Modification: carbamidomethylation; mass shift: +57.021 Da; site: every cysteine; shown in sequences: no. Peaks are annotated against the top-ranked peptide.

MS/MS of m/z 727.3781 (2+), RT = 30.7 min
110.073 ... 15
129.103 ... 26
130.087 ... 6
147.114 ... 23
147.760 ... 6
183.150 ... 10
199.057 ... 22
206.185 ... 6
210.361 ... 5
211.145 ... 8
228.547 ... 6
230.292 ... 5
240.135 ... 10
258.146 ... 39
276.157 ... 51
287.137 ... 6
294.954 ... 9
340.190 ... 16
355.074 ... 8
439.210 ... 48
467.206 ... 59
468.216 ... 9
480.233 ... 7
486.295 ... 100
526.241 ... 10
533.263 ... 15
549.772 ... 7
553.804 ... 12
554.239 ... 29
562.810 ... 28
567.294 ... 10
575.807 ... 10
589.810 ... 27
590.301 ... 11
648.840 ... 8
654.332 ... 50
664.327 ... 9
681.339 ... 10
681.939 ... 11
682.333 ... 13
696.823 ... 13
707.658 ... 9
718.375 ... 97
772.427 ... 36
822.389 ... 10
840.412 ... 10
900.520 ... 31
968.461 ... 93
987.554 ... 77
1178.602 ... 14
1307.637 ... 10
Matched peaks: 147.11 (y1); 276.16 (y2); 486.30 (y4); 772.43 (y7); 900.52 (y8); 987.55 (y9); 562.81 (y10²⁺); 467.21 (b4); 554.24 (b5); 682.33 (b6); 840.41 (b8); 968.46 (b9); 533.26 (b10²⁺); 1178.60 (b11); 589.81 (b11²⁺); 1307.64 (b12); 654.33 (b12²⁺); 129.10 (y1-H2O); 130.09 (y1-NH3); 258.15 (y2-H2O); 553.80 (y10-H2O²⁺); 664.33 (b6-H2O); 822.39 (b8-H2O); 439.21 (a4); 526.24 (a5); 718.38 (precursor-H2O²⁺); 183.15 (int(PI-CO)); 211.15 (int(PI)); 287.14 (int(SAQ)); 340.19 (int(PIE)); 110.07 (immonium H)
Best hit: [Gln->pyro-Glu]-QAFHSKSAQPIEK
P(correct): 0.99
Alternative assignments: n/a
Elemental formula: C65H100N18O20; Theoretical neutral mass: 1452.7361 Da; Precursor error: +3.8 ppm; Cleavages seen: 9 of 12; Source protein: Cyclin-dependent kinase 6 (CDK6, Q00534); Species: Homo sapiens; Observed mass: 1452.742 Da; Residues the ladder does not order: Q1-F3, S7-A8

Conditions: Source species: Homo sapiens. Enzyme: trypsin. For these spectra the fragmentation method was HCD.